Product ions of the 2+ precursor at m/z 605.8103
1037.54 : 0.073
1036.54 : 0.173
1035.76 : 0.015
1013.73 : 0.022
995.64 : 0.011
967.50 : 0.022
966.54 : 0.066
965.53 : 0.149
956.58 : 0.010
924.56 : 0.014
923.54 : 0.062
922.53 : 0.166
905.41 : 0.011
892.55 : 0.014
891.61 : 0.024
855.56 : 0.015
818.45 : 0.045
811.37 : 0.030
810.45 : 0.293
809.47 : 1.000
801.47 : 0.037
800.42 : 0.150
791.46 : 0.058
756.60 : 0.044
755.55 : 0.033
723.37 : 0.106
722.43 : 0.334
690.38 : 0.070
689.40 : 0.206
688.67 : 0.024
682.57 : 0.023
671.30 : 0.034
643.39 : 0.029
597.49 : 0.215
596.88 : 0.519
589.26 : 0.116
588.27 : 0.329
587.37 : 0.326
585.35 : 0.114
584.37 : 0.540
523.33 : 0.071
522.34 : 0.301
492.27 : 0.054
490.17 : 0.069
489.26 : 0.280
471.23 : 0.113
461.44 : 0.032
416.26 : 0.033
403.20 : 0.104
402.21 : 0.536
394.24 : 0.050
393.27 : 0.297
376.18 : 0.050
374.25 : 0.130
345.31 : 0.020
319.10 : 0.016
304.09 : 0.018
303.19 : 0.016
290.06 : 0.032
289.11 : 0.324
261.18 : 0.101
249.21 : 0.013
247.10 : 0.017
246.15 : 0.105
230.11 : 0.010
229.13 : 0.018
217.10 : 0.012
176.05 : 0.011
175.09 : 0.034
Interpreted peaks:
mz,ion
175.09,y1 +R
246.15,y2 +A
393.27,y3 +F
522.34,y4 +E
722.43,y6 +LS
809.47,y7 +S
922.53,y8 +L
289.11,b2 +(+27.99)-M(+15.99)L
402.21,b3 +L
489.26,b4 +S
689.40,b6 +LS
818.45,b7 +E
965.53,b8 +F
1036.54,b9 +A
376.18,y3-NH3
791.46,y7-H2O
471.23,b4-H2O
584.37,b5-H2O
671.30,b6-H2O
800.42,b7-H2O
261.18,a2
374.25,a3
596.88,precursor-H2O++
394.24,y3 13C
403.20,b3 13C
490.17,b4 13C
523.33,y4 13C
585.35,b5-H2O 13C
690.38,b6 13C
723.37,y6 13C
801.47,b7-H2O 13C
810.45,y7 13C
923.54,y8 13C
966.54,b8 13C
1037.54,b9 13C
Call: (+27.99)-M(+15.99)LLSLSEFAR
Estimated confidence: 0.90
Mods: formylation on the N-terminus and oxidation on M1 | Precursor mass error: -0.3 ppm | Intensity explained: 81% | Bonds covered: 7 of 9 | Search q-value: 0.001 | Source protein: Transcription regulatory protein SNF2 (SNF2, P22082) | Taxon: Saccharomyces cerevisiae | Neutral mass: 1209.606 Da

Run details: Organism(s): Saccharomyces cerevisiae. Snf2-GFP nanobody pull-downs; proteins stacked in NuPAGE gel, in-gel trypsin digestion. The sample: material: Snf2-GFP affinity purification; extract: GFP nanobody pull-down, in-gel trypsin digest. The proteins had been digested by trypsin. Spectra were acquired on Orbitrap Fusion. Fragment m/z values are accurate only to about 0.5.